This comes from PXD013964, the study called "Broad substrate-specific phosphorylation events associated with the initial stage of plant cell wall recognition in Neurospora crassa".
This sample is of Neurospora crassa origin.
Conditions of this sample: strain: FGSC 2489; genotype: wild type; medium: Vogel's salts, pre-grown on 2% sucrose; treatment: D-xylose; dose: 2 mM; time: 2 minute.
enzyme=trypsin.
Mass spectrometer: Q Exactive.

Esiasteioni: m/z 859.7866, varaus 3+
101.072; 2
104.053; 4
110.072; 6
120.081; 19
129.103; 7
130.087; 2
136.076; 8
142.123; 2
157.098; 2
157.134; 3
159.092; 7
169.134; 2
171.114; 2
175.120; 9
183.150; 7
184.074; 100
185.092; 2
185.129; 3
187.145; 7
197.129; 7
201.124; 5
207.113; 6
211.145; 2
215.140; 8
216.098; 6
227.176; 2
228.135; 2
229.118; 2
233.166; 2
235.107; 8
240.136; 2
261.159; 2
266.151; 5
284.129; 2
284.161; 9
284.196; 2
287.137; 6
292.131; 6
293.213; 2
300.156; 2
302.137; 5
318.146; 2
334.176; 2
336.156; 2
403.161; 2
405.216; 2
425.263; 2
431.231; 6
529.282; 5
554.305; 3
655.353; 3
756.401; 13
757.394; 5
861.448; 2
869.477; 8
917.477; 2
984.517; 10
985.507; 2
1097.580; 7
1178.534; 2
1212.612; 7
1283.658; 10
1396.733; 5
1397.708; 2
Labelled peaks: y1 175.120, y3 425.263, y4 554.305, y5 655.353, y6 756.401, y7 869.477, y8 984.517, y9 1097.580, y10 1212.612, y11 1283.658, y12 1396.733, b2 215.140, b2-H2O 197.129, b3-H2O 284.161, b4-H2O 431.231, a2 187.145, GLI internal 284.196, SQA internal 287.137, AYG internal 292.131, IAD internal 300.156, TSF-H2O internal 318.146, YGL internal 334.176, TSF internal 336.156, AYGL internal 405.216, imm. Q 101.072, imm. H 110.072, imm. F 120.081, imm. Y 136.076
Call: LTSFLSQAYGLIADLDITTEHLR
Certainty: almost certain
Theoretical neutral mass: 2576.3486 Da
Precursor mass error: -4.1 ppm
Intensity explained: 44%
From protein: Sphingoid long chain base kinase 4 (NCU07937, V5ILX8)
Neutral mass: 2576.338 Da